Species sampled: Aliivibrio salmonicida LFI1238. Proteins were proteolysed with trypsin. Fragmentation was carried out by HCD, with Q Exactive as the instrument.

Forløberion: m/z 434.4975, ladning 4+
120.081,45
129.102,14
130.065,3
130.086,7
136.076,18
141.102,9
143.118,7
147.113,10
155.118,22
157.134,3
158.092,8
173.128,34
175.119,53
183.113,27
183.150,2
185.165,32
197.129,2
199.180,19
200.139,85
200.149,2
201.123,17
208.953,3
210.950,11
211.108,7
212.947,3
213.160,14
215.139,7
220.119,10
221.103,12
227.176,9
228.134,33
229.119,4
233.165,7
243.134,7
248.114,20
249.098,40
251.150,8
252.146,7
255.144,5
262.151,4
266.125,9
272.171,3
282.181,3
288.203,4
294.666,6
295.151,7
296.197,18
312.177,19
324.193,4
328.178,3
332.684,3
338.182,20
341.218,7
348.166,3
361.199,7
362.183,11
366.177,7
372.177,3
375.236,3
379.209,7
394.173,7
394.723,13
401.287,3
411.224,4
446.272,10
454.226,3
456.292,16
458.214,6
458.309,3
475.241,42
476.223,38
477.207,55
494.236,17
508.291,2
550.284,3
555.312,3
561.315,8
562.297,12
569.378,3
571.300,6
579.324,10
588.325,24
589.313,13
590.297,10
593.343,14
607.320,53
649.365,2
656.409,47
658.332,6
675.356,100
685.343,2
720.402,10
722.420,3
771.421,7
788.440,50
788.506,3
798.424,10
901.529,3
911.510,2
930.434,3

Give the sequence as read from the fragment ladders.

The 4+ precursor at m/z 434.4975 corresponds to a neutral mass of 1733.961 Da.

y-ion ladder, read starting at the C-terminus, from H2O plus a proton (19.018):
y1 175.119: +156.101 = R
y2 312.177: +137.058 = H
y3 475.241: +163.064 = Y
y4 588.325: +113.084 = L/I
y5 675.356: +87.031 = S
y6 788.440: +113.084 = L/I
y7 901.529: +113.089 = L/I
From the last y ion to the whole peptide (MH+): 833.44 = an open gap

In the b series, reading runs from the N-terminus and begins at a proton (1.007):
b2 266.125: +265.118 = a gap that could be H + Q
b3 379.209: +113.084 = L/I
b4 494.236: +115.027 = D
b5 607.320: +113.084 = L/I
b6 720.402: +113.082 = L/I

The complement of y 901.529 lies 114.04 from b 720.402: N

Result: (265.118 Da)LDLLNLLSLYHR, incomplete where a mass is shown. L = Leu or Ile.

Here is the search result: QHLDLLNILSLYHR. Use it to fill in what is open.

The gap of 265.118 is QH, calculated 265.117.
The peptide's calculated mass is 1733.958 Da.

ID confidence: 99%
Peak labels: 136.076 imm. Y; 158.092 y1-NH3; 173.128 internal LS-CO; 175.119 y1; 183.113 internal LS-H2O; 199.180 internal LL-CO; 200.139 internal LN-CO; 201.123 internal LS; 227.176 internal LL; 228.134 internal LN; 229.119 internal LD; 248.114 b2-H2O; 249.098 b2-NH3; 251.150 internal HL; 266.125 b2; 294.666 y4++; 295.151 y2-NH3; 312.177 y2; 338.182 y5++; 341.218 internal LLN; 361.199 b3-H2O; 362.183 b3-NH3; 366.177 internal HLD; 379.209 b3; 394.723 y6++; 458.214 y3-NH3; 475.241 y3; 476.223 b4-H2O; 477.207 b4-NH3; 494.236 b4; 508.291 y8++; 571.300 y4-NH3; 579.324 a5; 588.325 y4; 589.313 b5-H2O; 590.297 b5-NH3; 607.320 b5; 658.332 y5-NH3; 675.356 y5; 720.402 b6; 771.421 y6-NH3; 788.440 y6; 901.529 y7